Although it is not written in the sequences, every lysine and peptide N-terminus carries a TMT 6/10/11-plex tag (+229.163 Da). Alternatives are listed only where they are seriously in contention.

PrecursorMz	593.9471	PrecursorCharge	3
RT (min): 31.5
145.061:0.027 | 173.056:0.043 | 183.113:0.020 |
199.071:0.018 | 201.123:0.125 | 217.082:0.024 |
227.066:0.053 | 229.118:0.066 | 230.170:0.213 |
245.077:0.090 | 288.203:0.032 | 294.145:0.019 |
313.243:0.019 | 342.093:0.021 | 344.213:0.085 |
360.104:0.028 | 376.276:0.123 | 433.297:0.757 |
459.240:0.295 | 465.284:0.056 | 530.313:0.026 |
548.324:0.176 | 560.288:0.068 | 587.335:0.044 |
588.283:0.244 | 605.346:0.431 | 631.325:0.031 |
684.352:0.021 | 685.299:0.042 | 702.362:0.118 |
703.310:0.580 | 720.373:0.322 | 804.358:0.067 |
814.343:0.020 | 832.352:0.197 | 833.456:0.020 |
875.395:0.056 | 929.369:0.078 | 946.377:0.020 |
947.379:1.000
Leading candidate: NDEDEDLDGDGK (0.99)
Modified residues: only the fixed ones
Elemental formula: C66[13C]8H116N16[15N]2O32
Calculated monoisotopic mass: 1778.8212 Da
Matched intensity: 95%
Bond coverage: 11 of 11
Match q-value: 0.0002
Measured neutral mass: 1778.819 Da
What each peak is: 145.061 -> DG-CO internal; 173.056 -> DG internal; 201.123 -> DL-CO internal; 217.082 -> DE-CO internal; 227.066 -> DE-H2O internal; 229.118 -> DL internal; 230.170 -> intact tag; 245.077 -> DE internal; 342.093 -> DED-H2O internal; 344.213 -> b1; 360.104 -> DED internal; 376.276 -> y1; 433.297 -> y2; 459.240 -> b2; 530.313 -> y3-H2O; 548.324 -> y3; 560.288 -> a3; 587.335 -> y4-H2O; 588.283 -> b3; 605.346 -> y4; 685.299 -> b4-H2O; 702.362 -> y5-H2O; 703.310 -> b4; 720.373 -> y5; 804.358 -> a5; 814.343 -> b5-H2O; 832.352 -> b5; 833.456 -> y6; 929.369 -> b6-H2O; 947.379 -> b6

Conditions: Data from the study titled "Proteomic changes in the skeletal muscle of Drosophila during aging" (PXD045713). The analysed material came from Drosophila melanogaster. Digest: trypsin. Mass spectrometer Orbitrap Fusion, fragmentation HCD.